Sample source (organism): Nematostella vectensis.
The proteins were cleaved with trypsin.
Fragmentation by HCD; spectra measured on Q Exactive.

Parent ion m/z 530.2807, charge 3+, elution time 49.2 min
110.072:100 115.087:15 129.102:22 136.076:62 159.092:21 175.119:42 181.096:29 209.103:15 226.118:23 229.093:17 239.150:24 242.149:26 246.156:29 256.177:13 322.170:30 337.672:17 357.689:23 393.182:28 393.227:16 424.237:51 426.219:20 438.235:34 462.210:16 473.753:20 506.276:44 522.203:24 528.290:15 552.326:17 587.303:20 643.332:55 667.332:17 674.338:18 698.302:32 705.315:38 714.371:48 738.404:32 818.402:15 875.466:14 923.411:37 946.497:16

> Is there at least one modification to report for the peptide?
No modifications to list.

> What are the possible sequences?
  VRPQAWHAHISMR (prob. 0.99)

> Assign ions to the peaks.
175.119 -> y1 +R; 506.276 -> y4 +ISM; 643.332 -> y5 +H; 322.170 -> y5^2+; 714.371 -> y6 +A; 357.689 -> y6^2+; 426.219 -> y7^2+ +H; 667.332 -> y11^2+; 256.177 -> b2 +VR; 552.326 -> b5 +PQA; 738.404 -> b6 +W; 875.466 -> b7 +H; 438.235 -> b7^2+; 946.497 -> b8 +A; 473.753 -> b8^2+; 239.150 -> b2-NH3; 209.103 -> int(HA); 226.118 -> int(PQ); 110.072 -> imm. H; 159.092 -> imm. W

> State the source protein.
F5/8 type C domain-containing protein (NEMVEDRAFT_v1g239698, A7RP38), residues 259 to 271; it is shared, with other genes numbering 1.